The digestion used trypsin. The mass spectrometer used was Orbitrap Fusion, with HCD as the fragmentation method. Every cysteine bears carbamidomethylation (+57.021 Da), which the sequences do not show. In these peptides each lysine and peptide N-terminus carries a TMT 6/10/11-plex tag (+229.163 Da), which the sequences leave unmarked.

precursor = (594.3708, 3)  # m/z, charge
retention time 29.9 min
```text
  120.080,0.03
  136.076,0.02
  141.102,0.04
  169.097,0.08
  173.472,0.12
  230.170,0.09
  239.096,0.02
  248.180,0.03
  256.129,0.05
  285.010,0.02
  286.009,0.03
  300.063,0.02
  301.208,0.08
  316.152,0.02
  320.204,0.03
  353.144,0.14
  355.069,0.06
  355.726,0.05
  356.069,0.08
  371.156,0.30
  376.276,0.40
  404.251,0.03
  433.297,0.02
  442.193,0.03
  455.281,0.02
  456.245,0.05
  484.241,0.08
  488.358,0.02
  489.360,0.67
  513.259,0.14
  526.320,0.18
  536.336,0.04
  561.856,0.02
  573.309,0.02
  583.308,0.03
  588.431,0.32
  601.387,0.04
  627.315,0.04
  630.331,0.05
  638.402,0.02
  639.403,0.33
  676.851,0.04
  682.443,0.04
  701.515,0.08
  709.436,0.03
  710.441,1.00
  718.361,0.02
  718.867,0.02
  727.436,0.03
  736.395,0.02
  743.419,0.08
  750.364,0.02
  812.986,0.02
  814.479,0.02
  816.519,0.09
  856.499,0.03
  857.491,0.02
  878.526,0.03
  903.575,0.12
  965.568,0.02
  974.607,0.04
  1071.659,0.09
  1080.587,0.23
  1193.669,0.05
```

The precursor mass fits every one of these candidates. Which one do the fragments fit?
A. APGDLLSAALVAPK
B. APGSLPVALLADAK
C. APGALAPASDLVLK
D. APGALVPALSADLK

The answer is APGALAPASDLVLK, option C. Looking at matched b and y ions, we get 3 for A, 3 for B, 17 for C and 6 for D.

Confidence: very high
Labelled peaks: 710.441 b6, 489.360 y2, 376.276 y1, 639.403 b5, 588.431 y3, 371.156 internal PASD, 1080.587 b10, 526.320 b4, 903.575 y6, 1071.659 y8, 230.170 whole tag, 169.097 internal AP, 701.515 y4, 301.208 b1, 484.241 internal PASDL, 1193.669 b11, 256.129 internal PAS, 536.336 y8++, 682.443 a6, 141.102 internal AP-CO, 974.607 y7, 583.308 internal PASDLV, 878.526 b8, 455.281 b3, 316.152 internal SDL, 965.568 b9